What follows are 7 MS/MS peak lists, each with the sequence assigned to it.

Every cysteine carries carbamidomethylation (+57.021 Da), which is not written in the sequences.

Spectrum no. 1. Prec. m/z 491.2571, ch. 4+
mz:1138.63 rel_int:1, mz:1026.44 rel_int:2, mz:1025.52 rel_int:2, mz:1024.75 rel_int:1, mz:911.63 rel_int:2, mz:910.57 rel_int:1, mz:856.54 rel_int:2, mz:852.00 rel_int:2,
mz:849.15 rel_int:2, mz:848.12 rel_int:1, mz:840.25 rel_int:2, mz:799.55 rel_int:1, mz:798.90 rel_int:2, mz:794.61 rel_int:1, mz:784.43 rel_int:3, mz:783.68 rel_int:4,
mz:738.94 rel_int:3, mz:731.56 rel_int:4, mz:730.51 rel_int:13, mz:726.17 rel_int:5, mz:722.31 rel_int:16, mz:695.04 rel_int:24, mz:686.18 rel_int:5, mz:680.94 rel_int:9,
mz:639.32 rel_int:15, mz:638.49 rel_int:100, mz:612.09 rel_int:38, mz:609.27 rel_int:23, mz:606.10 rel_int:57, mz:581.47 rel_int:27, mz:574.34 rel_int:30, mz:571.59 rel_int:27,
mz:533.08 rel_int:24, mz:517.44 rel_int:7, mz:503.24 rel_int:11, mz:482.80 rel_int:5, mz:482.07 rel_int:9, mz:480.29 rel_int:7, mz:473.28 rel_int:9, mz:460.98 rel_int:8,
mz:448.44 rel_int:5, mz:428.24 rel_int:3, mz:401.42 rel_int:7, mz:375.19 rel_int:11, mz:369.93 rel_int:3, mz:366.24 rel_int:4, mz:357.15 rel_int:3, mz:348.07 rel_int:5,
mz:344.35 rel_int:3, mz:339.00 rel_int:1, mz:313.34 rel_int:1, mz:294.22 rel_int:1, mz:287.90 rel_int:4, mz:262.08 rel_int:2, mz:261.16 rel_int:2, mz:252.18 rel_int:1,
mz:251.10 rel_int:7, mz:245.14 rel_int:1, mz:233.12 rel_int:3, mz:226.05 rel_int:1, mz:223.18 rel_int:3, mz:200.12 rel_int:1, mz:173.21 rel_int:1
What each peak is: 375.19 is y3, 503.24 is y4, 574.34 is y5, 287.90 is y5++, 344.35 is y6++, 401.42 is y7++, 460.98 is y11+++, 533.08 is y13+++, 571.59 is y14+++, 609.27 is y15+++, 251.10 is b2, 366.24 is b3, 369.93 is b6++, 581.47 is b9++, 638.49 is b10++, 695.04 is b11++, 730.51 is b12++, 606.10 is b15+++, 357.15 is y3-H2O, 784.43 is y7-NH3, 233.12 is b2-H2O, 348.07 is b3-H2O, 223.18 is a2
Interpretation: HLDTDRFFENIAKLDK, almost certain
Chemical formula: C88H136N24O27
Calculated mass: 1961.0007 Da
Intensity explained: 69%
Protein: 5-methyltetrahydrofolate-homocysteine methyltransferase (metH, A0A0H3KAS5)
Position in protein: 332-347
Neutral mass: 1960.999 Da

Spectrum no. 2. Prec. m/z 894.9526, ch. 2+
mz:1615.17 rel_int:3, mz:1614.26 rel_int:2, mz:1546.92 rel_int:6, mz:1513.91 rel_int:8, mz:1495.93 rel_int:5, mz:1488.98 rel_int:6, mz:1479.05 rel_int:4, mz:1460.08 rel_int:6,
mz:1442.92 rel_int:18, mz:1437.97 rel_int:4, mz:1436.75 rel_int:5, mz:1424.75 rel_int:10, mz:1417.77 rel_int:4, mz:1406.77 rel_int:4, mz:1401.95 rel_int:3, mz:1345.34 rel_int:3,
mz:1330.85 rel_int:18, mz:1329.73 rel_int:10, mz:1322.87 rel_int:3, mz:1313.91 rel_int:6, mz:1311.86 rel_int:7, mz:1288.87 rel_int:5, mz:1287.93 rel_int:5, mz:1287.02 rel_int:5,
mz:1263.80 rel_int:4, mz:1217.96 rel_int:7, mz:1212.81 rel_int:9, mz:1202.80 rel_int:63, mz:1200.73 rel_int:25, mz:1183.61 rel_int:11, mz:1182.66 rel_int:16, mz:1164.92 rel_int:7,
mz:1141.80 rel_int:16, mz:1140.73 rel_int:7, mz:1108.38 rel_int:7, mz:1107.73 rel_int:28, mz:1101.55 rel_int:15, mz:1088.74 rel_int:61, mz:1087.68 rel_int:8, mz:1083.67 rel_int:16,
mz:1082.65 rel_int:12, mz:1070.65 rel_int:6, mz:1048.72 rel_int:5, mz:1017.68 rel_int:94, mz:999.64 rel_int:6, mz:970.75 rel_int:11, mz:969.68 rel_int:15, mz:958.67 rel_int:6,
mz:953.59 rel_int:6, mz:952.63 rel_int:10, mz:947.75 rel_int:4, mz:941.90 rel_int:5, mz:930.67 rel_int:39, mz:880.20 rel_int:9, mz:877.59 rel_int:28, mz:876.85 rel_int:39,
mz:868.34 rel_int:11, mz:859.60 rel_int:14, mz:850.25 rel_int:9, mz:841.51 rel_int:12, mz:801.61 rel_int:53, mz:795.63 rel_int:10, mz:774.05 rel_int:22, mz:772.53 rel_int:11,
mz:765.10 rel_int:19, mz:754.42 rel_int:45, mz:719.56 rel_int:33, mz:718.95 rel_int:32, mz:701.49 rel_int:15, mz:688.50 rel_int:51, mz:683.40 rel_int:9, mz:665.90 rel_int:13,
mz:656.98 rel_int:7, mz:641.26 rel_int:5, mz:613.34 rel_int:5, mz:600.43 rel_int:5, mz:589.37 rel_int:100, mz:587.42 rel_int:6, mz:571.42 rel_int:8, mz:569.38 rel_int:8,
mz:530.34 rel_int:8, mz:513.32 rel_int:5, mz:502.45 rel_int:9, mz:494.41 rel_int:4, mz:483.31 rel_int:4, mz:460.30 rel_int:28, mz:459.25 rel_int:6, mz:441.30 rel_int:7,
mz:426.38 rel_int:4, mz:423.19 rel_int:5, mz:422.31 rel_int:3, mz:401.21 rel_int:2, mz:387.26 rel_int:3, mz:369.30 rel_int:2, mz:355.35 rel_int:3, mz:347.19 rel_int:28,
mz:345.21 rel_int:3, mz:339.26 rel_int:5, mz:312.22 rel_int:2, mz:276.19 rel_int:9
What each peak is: 276.19 is y2, 347.19 is y3, 460.30 is y4, 589.37 is y5, 688.50 is y6, 801.61 is y7, 930.67 is y8, 1017.68 is y9, 1088.74 is y10, 1202.80 is y11, 1330.85 is y12, 665.90 is y12++, 1546.92 is y14, 774.05 is y14++, 459.25 is b4, 587.42 is b5, 701.49 is b6, 772.53 is b7, 859.60 is b8, 1101.55 is b10, 1200.73 is b11, 1329.73 is b12, 1442.92 is b13, 1513.91 is b14, 571.42 is y5-H2O, 999.64 is y9-H2O, 1070.65 is y10-H2O, 765.10 is y14-H2O++, 312.22 is b3-H2O, 441.30 is b4-H2O, 569.38 is b5-H2O, 683.40 is b6-H2O, 754.42 is b7-H2O, 841.51 is b8-H2O, 1083.67 is b10-H2O, 1182.66 is b11-H2O, 1311.86 is b12-H2O, 1424.75 is b13-H2O, 1495.93 is b14-H2O, 1183.61 is b11-H2O isotope
Interpretation: EISEQNASELVELATR, almost certain
Chemical formula: C74H125N21O30
Calculated mass: 1787.8901 Da
Intensity explained: 65%
Protein: Acetyltransferase, GNAT family protein (NWMN_2271, A0A0H3KES1)
Position in protein: 7-22
Neutral mass: 1787.891 Da

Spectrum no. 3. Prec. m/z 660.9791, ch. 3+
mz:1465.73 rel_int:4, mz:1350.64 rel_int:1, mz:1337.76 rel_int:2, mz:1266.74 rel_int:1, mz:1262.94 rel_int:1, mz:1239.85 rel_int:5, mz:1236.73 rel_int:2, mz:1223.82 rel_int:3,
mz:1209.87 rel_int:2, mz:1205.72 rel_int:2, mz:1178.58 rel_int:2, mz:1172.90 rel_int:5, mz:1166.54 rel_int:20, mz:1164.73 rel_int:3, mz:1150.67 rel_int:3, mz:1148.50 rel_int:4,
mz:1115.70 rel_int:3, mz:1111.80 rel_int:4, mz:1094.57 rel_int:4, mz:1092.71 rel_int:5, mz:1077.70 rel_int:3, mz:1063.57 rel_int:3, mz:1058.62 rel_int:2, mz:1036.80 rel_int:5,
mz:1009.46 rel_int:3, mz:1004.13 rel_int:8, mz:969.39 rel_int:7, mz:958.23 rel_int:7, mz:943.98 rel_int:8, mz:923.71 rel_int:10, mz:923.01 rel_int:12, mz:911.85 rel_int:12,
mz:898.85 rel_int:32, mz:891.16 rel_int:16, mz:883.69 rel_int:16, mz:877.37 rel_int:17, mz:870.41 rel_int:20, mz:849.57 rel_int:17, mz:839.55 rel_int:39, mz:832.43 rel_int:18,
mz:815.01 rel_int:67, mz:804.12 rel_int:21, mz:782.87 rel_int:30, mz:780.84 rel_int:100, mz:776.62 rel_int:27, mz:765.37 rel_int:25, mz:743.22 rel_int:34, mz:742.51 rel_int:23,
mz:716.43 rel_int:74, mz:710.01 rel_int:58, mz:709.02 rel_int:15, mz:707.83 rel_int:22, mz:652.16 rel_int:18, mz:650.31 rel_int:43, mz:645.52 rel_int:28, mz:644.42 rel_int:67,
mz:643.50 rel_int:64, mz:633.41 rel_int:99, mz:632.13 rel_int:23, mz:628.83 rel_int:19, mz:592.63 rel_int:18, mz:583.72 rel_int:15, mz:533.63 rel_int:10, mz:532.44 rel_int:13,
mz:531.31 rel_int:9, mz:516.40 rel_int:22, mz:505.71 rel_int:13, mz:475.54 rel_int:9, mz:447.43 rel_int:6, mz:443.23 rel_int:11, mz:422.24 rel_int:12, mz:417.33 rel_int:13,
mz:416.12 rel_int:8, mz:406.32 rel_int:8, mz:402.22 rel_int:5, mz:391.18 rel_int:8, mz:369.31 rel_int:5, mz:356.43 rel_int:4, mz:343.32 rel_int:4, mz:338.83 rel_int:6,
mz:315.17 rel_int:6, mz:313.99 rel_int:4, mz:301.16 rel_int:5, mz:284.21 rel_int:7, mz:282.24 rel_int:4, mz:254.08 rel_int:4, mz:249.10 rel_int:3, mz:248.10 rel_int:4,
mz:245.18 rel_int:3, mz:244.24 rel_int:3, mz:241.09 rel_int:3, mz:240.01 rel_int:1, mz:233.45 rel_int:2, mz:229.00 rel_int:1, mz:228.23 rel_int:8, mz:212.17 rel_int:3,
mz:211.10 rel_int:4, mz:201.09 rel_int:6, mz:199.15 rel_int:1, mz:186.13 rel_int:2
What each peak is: 417.33 is y3, 516.40 is y4, 716.43 is y6, 1058.62 is y9, 1205.72 is y10, 199.15 is b2, 443.23 is b4, 776.62 is b7, 1166.54 is b10, 583.72 is b10++, 633.41 is b11++, 1465.73 is b13, 782.87 is b14++, 839.55 is b15++, 1148.50 is b10-H2O
Interpretation: PTEDTTMFDQVAEVIER, almost certain
Chemical formula: C84H133N21O32S
Calculated mass: 1979.9146 Da
Intensity explained: 25%
Protein: Uncharacterized protein (NWMN_0807, A0A0H3K7R0)
Position in protein: 2-18
Neutral mass: 1979.915 Da

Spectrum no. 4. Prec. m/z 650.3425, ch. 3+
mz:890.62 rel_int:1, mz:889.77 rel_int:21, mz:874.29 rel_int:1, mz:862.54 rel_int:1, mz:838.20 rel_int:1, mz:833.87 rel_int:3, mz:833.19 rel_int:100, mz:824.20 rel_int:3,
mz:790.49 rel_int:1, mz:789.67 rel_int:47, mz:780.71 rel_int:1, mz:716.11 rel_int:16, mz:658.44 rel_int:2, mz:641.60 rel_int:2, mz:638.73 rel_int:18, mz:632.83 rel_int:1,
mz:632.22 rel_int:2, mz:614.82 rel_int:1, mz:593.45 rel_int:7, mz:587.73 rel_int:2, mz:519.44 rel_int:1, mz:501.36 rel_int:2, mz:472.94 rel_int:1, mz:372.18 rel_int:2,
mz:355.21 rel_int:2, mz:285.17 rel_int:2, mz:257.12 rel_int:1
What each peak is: 716.11 is y13++, 789.67 is y14++, 833.19 is y15++, 889.77 is y16++, 593.45 is y16+++, 372.18 is b4, 824.20 is y15-H2O++, 355.21 is b4-NH3
Interpretation: GNISFDSNGIGDWVIVKK, highly likely
Chemical formula: C88H137N23O27
Calculated mass: 1948.0054 Da
Intensity explained: 81%
Protein: Glutamate--tRNA ligase (gltX, A6QEI0)
Position in protein: 173-190
Neutral mass: 1948.006 Da

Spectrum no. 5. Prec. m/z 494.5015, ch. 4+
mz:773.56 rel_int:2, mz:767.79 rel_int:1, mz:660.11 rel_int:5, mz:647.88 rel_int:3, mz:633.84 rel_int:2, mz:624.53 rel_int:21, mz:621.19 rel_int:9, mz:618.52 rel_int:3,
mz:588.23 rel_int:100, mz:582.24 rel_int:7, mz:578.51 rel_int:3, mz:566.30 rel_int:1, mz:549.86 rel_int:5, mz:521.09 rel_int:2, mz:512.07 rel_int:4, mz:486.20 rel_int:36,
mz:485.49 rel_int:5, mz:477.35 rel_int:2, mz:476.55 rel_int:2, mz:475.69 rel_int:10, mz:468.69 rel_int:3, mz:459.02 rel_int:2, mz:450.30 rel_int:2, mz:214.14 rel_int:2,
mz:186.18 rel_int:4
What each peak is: 578.51 is y9++, 660.11 is y10++, 549.86 is y13+++, 588.23 is y14+++, 621.19 is y15+++, 214.14 is b2, 186.18 is a2
Interpretation: NVDLSKYDEVTIYCKK, almost certain
Chemical formula: C87H139N21O29S
Calculated mass: 1973.9768 Da
Intensity explained: 54%
Protein: Uncharacterized protein (NWMN_0677, A0A0H3K7H0)
Position in protein: 120-135
Neutral mass: 1973.977 Da

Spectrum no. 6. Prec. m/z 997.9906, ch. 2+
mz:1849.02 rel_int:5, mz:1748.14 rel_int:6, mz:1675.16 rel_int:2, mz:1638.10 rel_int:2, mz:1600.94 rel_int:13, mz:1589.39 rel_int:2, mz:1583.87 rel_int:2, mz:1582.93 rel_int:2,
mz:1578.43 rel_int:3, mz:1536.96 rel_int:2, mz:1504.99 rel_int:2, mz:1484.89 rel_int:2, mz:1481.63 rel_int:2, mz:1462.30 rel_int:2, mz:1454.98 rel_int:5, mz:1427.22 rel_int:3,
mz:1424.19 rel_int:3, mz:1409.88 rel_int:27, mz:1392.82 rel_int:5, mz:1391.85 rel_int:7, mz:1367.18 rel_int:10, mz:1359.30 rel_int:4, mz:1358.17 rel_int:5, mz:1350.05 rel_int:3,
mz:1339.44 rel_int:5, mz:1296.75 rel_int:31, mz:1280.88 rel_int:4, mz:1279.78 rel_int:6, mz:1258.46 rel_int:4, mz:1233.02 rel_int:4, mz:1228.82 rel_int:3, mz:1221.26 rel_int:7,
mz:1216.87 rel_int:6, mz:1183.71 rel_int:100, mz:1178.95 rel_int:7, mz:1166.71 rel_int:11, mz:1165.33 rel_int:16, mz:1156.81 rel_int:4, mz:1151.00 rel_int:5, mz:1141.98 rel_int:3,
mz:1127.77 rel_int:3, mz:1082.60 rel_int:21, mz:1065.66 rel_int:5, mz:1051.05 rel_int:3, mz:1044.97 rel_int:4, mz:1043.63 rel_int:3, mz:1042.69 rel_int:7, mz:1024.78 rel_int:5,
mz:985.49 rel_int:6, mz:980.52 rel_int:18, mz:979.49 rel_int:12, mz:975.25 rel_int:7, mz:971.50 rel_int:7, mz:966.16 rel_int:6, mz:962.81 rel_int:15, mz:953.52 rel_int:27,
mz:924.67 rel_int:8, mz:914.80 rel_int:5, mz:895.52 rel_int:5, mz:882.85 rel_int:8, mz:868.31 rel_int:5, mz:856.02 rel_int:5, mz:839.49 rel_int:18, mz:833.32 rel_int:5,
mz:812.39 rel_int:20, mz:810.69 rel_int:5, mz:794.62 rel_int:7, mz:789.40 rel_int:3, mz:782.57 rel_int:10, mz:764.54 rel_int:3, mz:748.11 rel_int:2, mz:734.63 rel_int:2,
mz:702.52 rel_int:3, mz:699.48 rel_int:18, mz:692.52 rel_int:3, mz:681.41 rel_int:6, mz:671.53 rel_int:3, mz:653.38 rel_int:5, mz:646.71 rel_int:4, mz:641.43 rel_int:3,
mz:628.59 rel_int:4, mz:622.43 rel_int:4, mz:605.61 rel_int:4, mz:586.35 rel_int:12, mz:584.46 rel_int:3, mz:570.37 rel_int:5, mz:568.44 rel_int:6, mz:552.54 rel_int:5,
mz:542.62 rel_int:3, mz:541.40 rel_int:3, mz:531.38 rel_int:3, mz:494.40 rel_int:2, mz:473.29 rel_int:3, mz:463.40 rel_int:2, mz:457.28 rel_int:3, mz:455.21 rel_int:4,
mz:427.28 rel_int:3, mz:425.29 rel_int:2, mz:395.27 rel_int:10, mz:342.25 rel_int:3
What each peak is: 395.27 is y3, 494.40 is y4, 622.43 is y5, 782.57 is y6, 839.49 is y7, 953.52 is y8, 1082.60 is y9, 1183.71 is y10, 1296.75 is y11, 1409.88 is y12, 473.29 is b4, 586.35 is b5, 699.48 is b6, 812.39 is b7, 1042.69 is b9, 1156.81 is b10, 1600.94 is b14, 1849.02 is b16, 764.54 is y6-H2O, 1065.66 is y9-NH3, 1166.71 is y10-NH3, 1279.78 is y11-NH3, 1391.85 is y12-H2O, 1504.99 is y13-H2O, 455.21 is b4-H2O, 568.44 is b5-H2O, 681.41 is b6-H2O, 794.62 is b7-H2O, 895.52 is b8-H2O, 1582.93 is b14-H2O, 671.53 is a6, 1043.63 is b9 isotope, 1280.88 is y11-NH3 isotope
Interpretation: IEDDILITENGCQVFTK, almost certain
Chemical formula: C86H139N21O31S
Calculated mass: 1993.9667 Da
Intensity explained: 56%
Protein: Proline dipeptidase (NWMN_1434, A0A0H3KCW8)
Position in protein: 328-344
Neutral mass: 1993.967 Da

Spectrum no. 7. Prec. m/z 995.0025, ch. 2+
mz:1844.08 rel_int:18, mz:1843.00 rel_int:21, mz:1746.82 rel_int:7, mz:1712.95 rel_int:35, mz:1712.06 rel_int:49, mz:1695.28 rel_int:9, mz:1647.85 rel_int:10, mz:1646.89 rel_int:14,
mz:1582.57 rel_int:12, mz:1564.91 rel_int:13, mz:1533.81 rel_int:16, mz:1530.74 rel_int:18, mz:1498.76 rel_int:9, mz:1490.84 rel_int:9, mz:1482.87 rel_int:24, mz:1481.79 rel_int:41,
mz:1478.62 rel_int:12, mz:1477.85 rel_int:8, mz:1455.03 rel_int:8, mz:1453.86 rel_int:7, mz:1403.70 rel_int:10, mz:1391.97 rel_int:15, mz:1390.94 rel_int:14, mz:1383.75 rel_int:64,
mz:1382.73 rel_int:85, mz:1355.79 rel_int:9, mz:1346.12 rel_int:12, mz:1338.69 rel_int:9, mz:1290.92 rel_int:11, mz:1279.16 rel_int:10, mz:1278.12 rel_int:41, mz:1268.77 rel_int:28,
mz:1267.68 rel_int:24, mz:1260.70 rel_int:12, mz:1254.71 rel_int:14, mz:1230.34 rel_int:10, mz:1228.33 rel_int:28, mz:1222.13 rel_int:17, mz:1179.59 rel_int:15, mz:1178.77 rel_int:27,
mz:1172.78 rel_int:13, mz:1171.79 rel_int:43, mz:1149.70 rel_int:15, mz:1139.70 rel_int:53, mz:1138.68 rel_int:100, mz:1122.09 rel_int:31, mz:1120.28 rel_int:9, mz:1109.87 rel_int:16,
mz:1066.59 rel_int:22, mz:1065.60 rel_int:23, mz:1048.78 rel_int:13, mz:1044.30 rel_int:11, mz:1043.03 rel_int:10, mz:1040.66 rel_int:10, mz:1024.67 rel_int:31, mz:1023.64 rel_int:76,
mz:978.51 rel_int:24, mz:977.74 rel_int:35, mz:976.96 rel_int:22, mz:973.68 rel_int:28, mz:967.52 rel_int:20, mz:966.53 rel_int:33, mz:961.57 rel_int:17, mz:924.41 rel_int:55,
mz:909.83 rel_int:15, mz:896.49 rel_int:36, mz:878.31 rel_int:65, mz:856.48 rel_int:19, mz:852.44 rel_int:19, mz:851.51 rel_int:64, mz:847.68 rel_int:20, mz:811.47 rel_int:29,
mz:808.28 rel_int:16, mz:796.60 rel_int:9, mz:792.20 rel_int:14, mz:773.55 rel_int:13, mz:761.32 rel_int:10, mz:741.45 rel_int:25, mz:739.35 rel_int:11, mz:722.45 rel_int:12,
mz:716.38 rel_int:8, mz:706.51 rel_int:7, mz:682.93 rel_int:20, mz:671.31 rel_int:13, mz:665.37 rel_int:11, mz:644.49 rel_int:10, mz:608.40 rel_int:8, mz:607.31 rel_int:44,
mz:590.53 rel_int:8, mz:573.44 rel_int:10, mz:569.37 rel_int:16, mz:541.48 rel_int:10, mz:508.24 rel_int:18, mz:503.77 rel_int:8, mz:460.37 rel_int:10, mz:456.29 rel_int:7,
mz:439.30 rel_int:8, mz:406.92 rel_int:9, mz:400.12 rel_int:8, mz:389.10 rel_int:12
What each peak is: 508.24 is y4, 607.31 is y5, 722.45 is y6, 851.51 is y7, 966.53 is y8, 1065.60 is y9, 1533.81 is y13, 1646.89 is y14, 456.29 is b4, 569.37 is b5, 811.47 is b7, 1023.64 is b9, 1138.68 is b10, 1267.68 is b11, 1382.73 is b12, 1481.79 is b13, 1843.00 is b16, 1403.70 is y12-NH3, 439.30 is b4-NH3, 665.37 is b6-H2O, 1564.91 is b14-H2O, 541.48 is a5, 1453.86 is a13, 608.40 is y5 isotope, 852.44 is y7 isotope, 967.52 is y8 isotope, 1024.67 is b9 isotope, 1139.70 is b10 isotope, 1383.75 is b12 isotope, 1482.87 is b13 isotope, 1647.85 is y14 isotope, 1844.08 is b16 isotope
Interpretation: ARDLINQLVDEDVTEMK, almost certain
Chemical formula: C83H141N23O31S
Calculated mass: 1987.9885 Da
Intensity explained: 44%
Protein: Aminomethyltransferase (gcvT, A6QH81)
Position in protein: 155-171
Neutral mass: 1987.990 Da

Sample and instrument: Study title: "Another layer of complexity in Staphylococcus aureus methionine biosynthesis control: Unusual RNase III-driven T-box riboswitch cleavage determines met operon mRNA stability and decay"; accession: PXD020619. Material from Staphylococcus aureus subsp. aureus str. Newman was analysed. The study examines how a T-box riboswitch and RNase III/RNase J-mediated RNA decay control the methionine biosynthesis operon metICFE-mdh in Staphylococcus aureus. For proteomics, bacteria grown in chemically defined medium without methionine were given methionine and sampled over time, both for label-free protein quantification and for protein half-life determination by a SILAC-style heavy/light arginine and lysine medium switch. Digestion was done with trypsin. MS2 resolution: low (0.5 m/z tolerance).